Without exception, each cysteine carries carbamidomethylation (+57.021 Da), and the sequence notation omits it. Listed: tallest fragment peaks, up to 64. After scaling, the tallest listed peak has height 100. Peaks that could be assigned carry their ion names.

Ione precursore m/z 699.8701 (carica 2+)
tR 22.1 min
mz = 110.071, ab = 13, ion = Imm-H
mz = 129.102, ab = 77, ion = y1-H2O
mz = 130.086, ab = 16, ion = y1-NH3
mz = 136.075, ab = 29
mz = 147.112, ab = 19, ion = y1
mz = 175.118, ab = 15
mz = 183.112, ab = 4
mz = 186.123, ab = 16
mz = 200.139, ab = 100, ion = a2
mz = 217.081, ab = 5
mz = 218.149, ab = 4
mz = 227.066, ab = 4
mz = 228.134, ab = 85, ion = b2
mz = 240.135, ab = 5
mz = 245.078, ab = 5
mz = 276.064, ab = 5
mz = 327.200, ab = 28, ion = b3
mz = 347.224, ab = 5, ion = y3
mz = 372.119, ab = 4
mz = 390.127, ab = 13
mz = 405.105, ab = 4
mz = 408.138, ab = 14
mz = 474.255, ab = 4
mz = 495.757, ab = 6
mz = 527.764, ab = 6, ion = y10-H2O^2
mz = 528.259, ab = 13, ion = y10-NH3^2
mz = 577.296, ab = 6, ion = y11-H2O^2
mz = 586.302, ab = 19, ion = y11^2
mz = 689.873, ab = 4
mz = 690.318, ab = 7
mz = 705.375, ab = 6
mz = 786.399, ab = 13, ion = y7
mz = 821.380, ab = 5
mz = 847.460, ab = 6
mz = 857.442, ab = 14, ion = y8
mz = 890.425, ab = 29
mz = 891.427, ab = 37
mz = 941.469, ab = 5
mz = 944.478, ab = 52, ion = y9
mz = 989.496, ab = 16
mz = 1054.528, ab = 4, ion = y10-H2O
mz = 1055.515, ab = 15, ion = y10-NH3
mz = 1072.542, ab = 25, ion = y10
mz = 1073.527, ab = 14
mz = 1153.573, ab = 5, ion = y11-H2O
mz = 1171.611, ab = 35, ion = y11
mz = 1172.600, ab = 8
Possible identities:
#1 NIVQSASSHQSIK	secure, 99%
Modified residues: none | Chemical formula: C58H99N19O21 | Precursor mass error: -0.5 ppm | Share of listed intensity explained: 67% | Backbone bonds with an ion: 7 of 12 | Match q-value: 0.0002 | Precursor neutral mass: 1397.726 Da

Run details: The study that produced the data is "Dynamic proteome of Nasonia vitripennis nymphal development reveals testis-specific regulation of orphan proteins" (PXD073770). Sample organism: Nasonia vitripennis. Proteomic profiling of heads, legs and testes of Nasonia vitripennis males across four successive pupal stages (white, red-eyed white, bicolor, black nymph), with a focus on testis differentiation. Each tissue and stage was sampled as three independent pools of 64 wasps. Proteins were cut into peptides with trypsin. Instrument | Q Exactive HF.